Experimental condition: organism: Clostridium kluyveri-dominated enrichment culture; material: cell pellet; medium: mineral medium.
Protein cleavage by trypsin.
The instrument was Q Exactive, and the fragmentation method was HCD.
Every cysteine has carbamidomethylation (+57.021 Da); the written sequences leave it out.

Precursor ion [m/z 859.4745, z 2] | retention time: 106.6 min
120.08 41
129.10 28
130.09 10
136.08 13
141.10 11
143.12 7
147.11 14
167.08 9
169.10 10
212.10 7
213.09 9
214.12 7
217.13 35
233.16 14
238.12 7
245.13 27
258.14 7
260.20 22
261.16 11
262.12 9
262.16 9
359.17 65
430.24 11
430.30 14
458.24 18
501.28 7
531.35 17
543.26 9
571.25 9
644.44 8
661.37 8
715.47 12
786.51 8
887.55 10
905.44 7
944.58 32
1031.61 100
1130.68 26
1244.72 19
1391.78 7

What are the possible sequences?
ASAPFNVSGTAALTGILK, probability 0.99

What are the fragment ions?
{"immonium F": 120.08, "y1-H2O": 129.10, "y1-NH3": 130.09, "int(AP-CO)": 141.10, "y1": 147.11, "int(AP)": 169.10, "b3-H2O": 212.10, "int(NV)": 214.12, "int(PF-CO)": 217.13, "int(PF)": 245.13, "y2": 260.20, "int(FN)": 262.12, "int(PFN)": 359.17, "y4": 430.30, "int(PFNV)": 458.24, "y5": 531.35, "b6-NH3": 571.25, "y6": 644.44, "y7": 715.47, "y8": 786.51, "y9": 887.55, "y10": 944.58, "y11": 1031.61, "y12": 1130.68, "y13": 1244.72, "y14": 1391.78}

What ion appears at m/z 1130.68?
m/z 1130.68 is assigned as y12, that is, the last 12 residues (VSGTAALTGILK), charge 1+.

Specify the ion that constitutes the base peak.
It is y11 at m/z 1031.61: the last 11 residues (SGTAALTGILK), charge 1+.

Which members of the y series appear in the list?
y1, y2, y4, y5, y6, y7, y8, y9, y10, y11, y12, y13 and y14.